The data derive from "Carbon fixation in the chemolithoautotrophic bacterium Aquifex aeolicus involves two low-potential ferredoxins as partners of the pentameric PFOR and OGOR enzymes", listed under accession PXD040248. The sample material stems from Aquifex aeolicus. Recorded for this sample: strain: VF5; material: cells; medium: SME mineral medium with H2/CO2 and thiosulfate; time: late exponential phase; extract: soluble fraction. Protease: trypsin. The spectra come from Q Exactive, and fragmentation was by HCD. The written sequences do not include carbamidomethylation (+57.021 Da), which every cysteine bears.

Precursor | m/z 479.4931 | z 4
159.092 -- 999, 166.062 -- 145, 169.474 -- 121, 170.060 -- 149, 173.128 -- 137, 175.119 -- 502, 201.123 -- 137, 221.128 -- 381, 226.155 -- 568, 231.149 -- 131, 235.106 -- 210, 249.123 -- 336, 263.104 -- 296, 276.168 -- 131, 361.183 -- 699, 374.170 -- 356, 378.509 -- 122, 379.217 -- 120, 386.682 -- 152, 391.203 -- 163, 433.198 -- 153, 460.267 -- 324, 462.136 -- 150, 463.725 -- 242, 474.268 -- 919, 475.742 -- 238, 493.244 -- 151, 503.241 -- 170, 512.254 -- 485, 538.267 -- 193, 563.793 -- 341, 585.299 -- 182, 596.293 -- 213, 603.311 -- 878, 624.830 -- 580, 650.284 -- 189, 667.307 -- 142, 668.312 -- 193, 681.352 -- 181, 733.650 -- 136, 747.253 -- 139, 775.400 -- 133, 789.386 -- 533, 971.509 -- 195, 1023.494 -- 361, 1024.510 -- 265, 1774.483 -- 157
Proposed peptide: KFDFEPKPHWEIGER
Confidence: firm
Modified residues: none; Monoisotopic mass: 1913.9424 Da; Precursor mass error: +0.4 ppm; Explained intensity: 73%; Backbone bonds with an ion: 12 of 14; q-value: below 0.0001; Organism: Aquifex aeolicus; Order not shown by the fragments: P6-K7, G13-E14
Peak labels: 175.12 y1 +R | 361.18 y3 +GE | 474.27 y4 +I | 603.31 y5 +E | 789.39 y6 +W | 463.73 y7^2 +H | 1023.49 y8 +P | 512.25 y8^2 | 624.83 y10^2 +PK | 596.29 y14^3 | 276.17 b2 +KF | 391.20 b3 +D | 538.27 b4 +F | 667.31 b5 +E | 563.79 b9^2 | 585.30 y5-H2O | 386.68 y6-NH3^2 | 503.24 y8-H2O^2 | 374.17 b3-NH3 | 650.28 b5-NH3 | 971.51 b8-H2O | 226.16 int. PK | 235.11 int. FD-CO | 263.10 int. FD | 460.27 int. PKPH | 159.09 imm. W